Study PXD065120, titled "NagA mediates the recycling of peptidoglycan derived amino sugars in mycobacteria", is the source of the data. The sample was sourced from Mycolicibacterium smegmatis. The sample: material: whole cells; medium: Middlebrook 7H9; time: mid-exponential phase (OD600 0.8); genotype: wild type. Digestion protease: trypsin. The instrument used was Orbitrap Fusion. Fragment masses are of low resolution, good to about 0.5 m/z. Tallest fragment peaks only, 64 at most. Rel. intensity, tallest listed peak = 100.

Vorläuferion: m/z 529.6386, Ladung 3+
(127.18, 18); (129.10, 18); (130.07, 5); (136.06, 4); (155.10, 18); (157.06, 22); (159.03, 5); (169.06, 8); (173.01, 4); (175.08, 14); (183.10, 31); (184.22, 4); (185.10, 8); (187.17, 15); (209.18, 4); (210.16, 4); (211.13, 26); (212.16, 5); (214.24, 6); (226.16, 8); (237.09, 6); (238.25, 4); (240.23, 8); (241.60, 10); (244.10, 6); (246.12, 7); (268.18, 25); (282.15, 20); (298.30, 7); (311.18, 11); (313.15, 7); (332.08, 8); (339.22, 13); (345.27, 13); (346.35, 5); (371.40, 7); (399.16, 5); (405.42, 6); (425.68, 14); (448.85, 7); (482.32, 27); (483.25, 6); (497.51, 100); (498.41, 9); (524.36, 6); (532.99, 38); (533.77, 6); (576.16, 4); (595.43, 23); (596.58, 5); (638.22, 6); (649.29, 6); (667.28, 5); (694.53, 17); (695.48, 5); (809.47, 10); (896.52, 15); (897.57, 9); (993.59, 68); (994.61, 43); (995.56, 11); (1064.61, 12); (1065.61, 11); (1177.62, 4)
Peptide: VGVGPLAPSDVLHVAR
ID confidence: 99%
PTMs: none
Calculated mass: 1585.8940 Da
Explained intensity: 58%
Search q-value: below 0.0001
Protein match: Histidine ammonia-lyase (hutH, A0QRN7)
Position in protein: 8-23
Neutral mass: 1585.894 Da
Residues the ladder does not order: V1-G4
Peak annotations:
- 497.51: y9(2+)
- 993.59: y9
- 994.61: y9+i
- 532.99: y10(2+)
- 482.32: y4
- 595.43: y5
- 157.06: b2 or y1-H2O
- 129.10: a2
- 694.53: y6
- 896.52: y8
- 425.68: y12(3+)
- 175.08: y1
- 345.27: y3
- 1064.61: y10
- 809.47: y7
- 241.60: y4(2+)
- 897.57: y8+i
- 448.85: y8(2+)
- 313.15: b4
- 246.12: y2
- 405.42: y7(2+)
- 483.25: y4+i
- 695.48: y6+i
- 596.58: y5+i
- 1177.62: y11